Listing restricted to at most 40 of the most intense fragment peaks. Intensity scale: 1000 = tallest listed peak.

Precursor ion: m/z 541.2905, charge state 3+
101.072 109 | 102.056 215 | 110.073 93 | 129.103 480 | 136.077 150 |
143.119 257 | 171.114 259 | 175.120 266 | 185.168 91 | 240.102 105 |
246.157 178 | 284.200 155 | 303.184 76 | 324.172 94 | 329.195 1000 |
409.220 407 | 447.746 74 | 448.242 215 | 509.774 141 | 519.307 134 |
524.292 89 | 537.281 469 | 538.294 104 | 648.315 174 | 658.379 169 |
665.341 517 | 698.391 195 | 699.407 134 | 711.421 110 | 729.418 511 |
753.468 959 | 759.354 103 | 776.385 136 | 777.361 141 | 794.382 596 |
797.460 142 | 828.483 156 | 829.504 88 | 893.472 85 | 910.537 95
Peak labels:
175.120	y1+ +R
246.157	y2+ +A
409.220	y3+ +Y
537.281	y4+ +Q
665.341	y5+ +Q
794.382	y6+ +E
658.379	b6+
729.418	b7+ +A
828.483	b8+ +V
648.315	y5-NH3+
777.361	y6-NH3+
101.072	immonium Q
102.056	immonium E
136.077	immonium Y
Match: VKLTSEAVEQQYAR
Confidence in the match: 0.98
Close rivals: n/a
Formula: C70H116N20O24
Precursor mass error: +1.6 ppm
Share of listed intensity explained: 43%
Bonds covered: 8 of 13
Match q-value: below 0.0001
Stretches of unproven order: V1-E6

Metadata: Sample: Acididesulfobacillus acetoxydans. Conditions of this sample: strain: DSM 29876; material: cells; medium: anoxic basal medium with glycerol and yeast extract; time: mid-exponential phase; treatment: nitrate as electron acceptor (20 mM nitrate). Digestion was done with trypsin. Fragment spectra were generated by HCD and measured on Orbitrap Exploris 480.